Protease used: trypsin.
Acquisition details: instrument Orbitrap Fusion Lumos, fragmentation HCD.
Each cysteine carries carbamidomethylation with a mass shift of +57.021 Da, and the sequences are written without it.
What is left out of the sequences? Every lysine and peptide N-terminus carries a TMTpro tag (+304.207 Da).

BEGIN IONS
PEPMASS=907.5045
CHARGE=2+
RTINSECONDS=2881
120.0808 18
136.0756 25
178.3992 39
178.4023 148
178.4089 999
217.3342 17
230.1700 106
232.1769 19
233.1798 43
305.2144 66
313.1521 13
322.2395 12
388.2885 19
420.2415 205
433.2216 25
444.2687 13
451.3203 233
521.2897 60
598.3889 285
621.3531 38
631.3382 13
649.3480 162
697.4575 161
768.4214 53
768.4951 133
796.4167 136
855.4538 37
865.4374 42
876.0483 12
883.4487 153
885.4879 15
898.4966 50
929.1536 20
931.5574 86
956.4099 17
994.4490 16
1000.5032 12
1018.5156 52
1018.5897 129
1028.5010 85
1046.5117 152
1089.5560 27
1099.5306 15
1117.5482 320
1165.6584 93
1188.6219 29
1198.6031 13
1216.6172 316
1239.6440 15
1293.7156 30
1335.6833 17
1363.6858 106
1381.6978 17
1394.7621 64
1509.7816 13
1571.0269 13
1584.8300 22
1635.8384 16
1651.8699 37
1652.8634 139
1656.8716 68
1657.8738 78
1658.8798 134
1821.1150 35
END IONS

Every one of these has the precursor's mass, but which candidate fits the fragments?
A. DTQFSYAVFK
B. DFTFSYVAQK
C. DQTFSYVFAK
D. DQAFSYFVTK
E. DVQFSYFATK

Candidate A, DTQFSYAVFK. Matched b and y fragment ions: 18 for A, 4 for B, 12 for C, 4 for D and 4 for E.

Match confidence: 99%
Peak identities:
1117.5482: b7+
1216.6172: b8+
598.3889: y2+
451.3203: y1+
420.2415: b1+
649.3480: b3+
697.4575: y3+
883.4487: b5+
1046.5117: b6+
796.4167: b4+
768.4951: y4+
1018.5897: y6+
1363.6858: b9+
1165.6584: y7+
931.5574: y5+
1028.5010: b6-H2O+
305.2144: whole tag
1394.7621: y9+
521.2897: b2+
768.4214: a4+
1018.5156: a6+
898.4966: precursor-H2O++
865.4374: b5-H2O+
621.3531: a3+
855.4538: a5+
1293.7156: y8+
1188.6219: a8+
1089.5560: a7+
136.0756: imm. Y
120.0808: imm. F
1335.6833: a9+
1099.5306: b7-H2O+
1198.6031: b8-H2O+
631.3382: b3-H2O+